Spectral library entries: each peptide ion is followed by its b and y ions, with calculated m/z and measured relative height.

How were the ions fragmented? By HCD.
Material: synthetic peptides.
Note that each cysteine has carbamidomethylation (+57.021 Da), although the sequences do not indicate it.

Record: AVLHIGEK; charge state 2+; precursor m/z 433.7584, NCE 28
147.1128,14 "y1"
171.1128,40 "b2"
276.1554,2 "y2"
284.1969,3 "b3"
292.1635,19 "y5^2"
333.1768,20 "y3"
348.7056,57 "y6^2"
398.2398,22 "y7^2"
421.2558,15 "b4"
446.2609,39 "y4"
534.3398,6 "b5"
583.3198,56 "y5"
591.3613,2 "b6"
696.4039,100 "y6"
720.4039,8 "b7"
795.4723,6 "y7"

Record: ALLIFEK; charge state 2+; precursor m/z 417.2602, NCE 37
147.1128,60 "y1"
185.1284,50 "b2"
276.1554,54 "y2"
298.2125,4 "b3"
423.2238,100 "y3"
536.3079,34 "y4"
649.3920,26 "y5"
762.4760,2 "y6"

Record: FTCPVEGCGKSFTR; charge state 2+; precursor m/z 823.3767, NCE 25
409.1540,18 "b3"
510.2671,9 "y4"
619.3033,73 "y11^2"
699.3187,100 "y12^2"
749.8425,18 "y13^2"
912.4356,45 "y8"
1041.4781,27 "y9"
1237.5994,91 "y11"

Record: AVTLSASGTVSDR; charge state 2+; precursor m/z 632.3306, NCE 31
171.1128,20 "b2"
175.1190,11 "y1"
272.1605,29 "b3"
377.1779,5 "y3"
385.2445,2 "b4"
472.2766,2 "b5"
577.2940,5 "y5"
634.3155,23 "y6"
721.3475,44 "y7"
792.3846,42 "y8"
879.4166,100 "y9"
992.5007,22 "y10"
1093.5483,24 "y11"

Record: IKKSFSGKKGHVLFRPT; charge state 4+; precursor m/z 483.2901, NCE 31
120.0655,7 "y1"
217.1183,4 "y2"
242.1863,8 "b2"
317.1896,2 "y5^2"
366.7238,2 "y6^2"
370.2813,1 "b3"
373.2194,4 "y3"
394.9084,1 "y10^3"
400.2400,5 "b11^3"
413.9155,2 "y11^3"
433.2628,18 "b12^3"
435.2532,5 "y7^2"
438.7687,1 "b8^2"
442.9262,2 "y12^3"
463.7640,5 "y8^2"
470.9575,13 "b13^3"
491.9490,2 "y13^3"
520.2878,40 "y4"
520.9597,13 "y14^3"
527.8115,7 "y9^2"
563.6580,100 "y15^3"
591.8589,3 "y10^2"
599.8564,11 "b11^2"
606.3563,71 "y16^3"
620.3697,10 "y11^2"
633.3719,47 "y5"
649.3906,7 "b12^2"
663.8857,13 "y12^2"
732.4403,12 "y6"
737.4199,11 "y13^2"
780.9359,30 "y14^2"
844.9834,7 "y15^2"
926.5207,4 "y8"

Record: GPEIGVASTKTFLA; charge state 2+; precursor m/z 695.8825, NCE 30
155.0815,27 "b2"
203.1390,15 "y2"
284.1241,100 "b3"
350.2074,1 "y3"
397.2082,16 "b4"
451.2551,4 "y4"
454.2296,9 "b5"
521.2824,2 "b11^2"
553.2980,12 "b6"
579.3501,7 "y5"
594.8166,2 "b12^2"
624.3351,6 "b7"
651.3586,1 "b13^2"
667.3718,2 "y13^2"
680.3978,6 "y6"
711.3672,2 "b8"
767.4298,15 "y7"
838.4669,31 "y8"
937.5353,8 "y9"
940.5098,2 "b10"
994.5568,38 "y10"
1041.5575,5 "b11"
1107.6409,9 "y11"
1188.6259,10 "b12"
1236.6835,3 "y12"

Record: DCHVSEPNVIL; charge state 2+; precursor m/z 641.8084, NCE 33
132.1019,12 "y1"
245.1860,53 "y2"
276.0649,1 "b2"
300.1158,2 "b5^2"
364.6371,2 "b6^2"
413.1634,15 "b7^2"
470.1849,28 "b8^2"
512.1922,68 "b4"
519.7191,21 "b9^2"
555.3501,2 "y5"
599.2242,26 "b5"
728.2668,98 "b6"
825.3196,7 "b7"
939.3625,100 "b8"
1038.4309,50 "b9"
1151.5150,2 "b10"

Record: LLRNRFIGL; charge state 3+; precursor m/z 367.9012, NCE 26
132.1019,14 "y1"
189.1234,8 "y2"
327.2139,13 "b5^2"
400.7481,17 "b6^2"
438.2641,5 "y7^2"
457.2902,15 "b7^2"
485.8009,100 "b8^2"
494.8062,19 "y8^2"

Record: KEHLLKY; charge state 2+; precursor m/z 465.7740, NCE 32
182.0812,100 "y1"
258.1448,11 "b2"
310.1761,48 "y2"
337.2052,14 "y5^2"
375.2371,25 "b6^2"
395.2037,18 "b3"
423.2602,11 "y3"
508.2878,39 "b4"
536.3442,9 "y4"
621.3719,66 "b5"
673.4032,18 "y5"
749.4669,14 "b6"
802.4457,11 "y6"

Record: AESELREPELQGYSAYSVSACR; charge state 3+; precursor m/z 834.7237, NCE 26
175.1190,6 "y1"
201.0870,15 "b2"
335.1496,8 "y2"
406.1867,14 "y3"
417.1616,3 "b4"
421.6949,6 "y7^2"
493.2188,47 "y4"
521.2460,10 "b9^2"
577.7880,13 "b10^2"
592.2872,35 "y5"
641.8173,19 "b11^2"
670.3281,34 "b12^2"
679.3192,90 "y6"
686.3468,9 "b6"
751.8597,15 "b13^2"
795.3757,22 "b14^2"
795.8645,12 "y14^2"
815.3893,30 "b7"
830.8943,7 "b15^2"
842.3825,100 "y7"
844.3909,14 "y15^2"
912.4421,4 "b8"
913.4196,57 "y8"
955.9420,5 "b17^2"
986.9627,6 "y17^2"
1000.4517,98 "y9"
1041.4847,34 "b9"
1043.5048,5 "y18^2"
1108.0260,5 "y19^2"
1151.5421,27 "y20^2"
1154.5688,36 "b10"
1163.5150,14 "y10"
1164.5261,8 "b21^2"
1220.5365,64 "y11"
1282.6273,24 "b11"
1339.6488,23 "b12"
1348.5950,7 "y12"
1502.7122,8 "b13"

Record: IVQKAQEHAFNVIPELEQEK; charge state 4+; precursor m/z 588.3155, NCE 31
147.1128,2 "y1"
213.1598,9 "b2"
276.1554,2 "y2"
341.2183,7 "b3"
404.2140,5 "y3"
422.8912,2 "b11^3"
436.7216,37 "y7^2"
467.7589,3 "b8^2"
503.2774,8 "b9^2"
533.2566,5 "y4"
576.8116,7 "b10^2"
633.8331,80 "b11^2"
646.3406,14 "y5"
683.3673,61 "b12^2"
739.9094,2 "b13^2"
775.3832,7 "y6"
797.4516,2 "b7"
872.4360,100 "y7"
934.5105,2 "b8"
1005.5476,2 "b9"

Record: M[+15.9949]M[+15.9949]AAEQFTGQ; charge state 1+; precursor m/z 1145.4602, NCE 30
147.0764,14 "y1"
204.0979,17 "y2"
295.0781,100 "b2"
305.1456,19 "y3"
366.1152,93 "b3"
437.1523,98 "b4"
452.2140,24 "y4"
566.1949,67 "b5"
580.2725,19 "y5"
694.2535,48 "b6"
841.3219,24 "b7"
942.3696,9 "b8"

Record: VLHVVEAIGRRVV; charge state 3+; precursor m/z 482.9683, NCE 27
213.1598,8 "b2"
350.2187,20 "b3"
385.7534,8 "y7^2"
449.2871,4 "b4"
450.2747,39 "y8^2"
499.8089,35 "y9^2"
549.3431,76 "y10^2"
617.8726,100 "y11^2"
674.4146,10 "y12^2"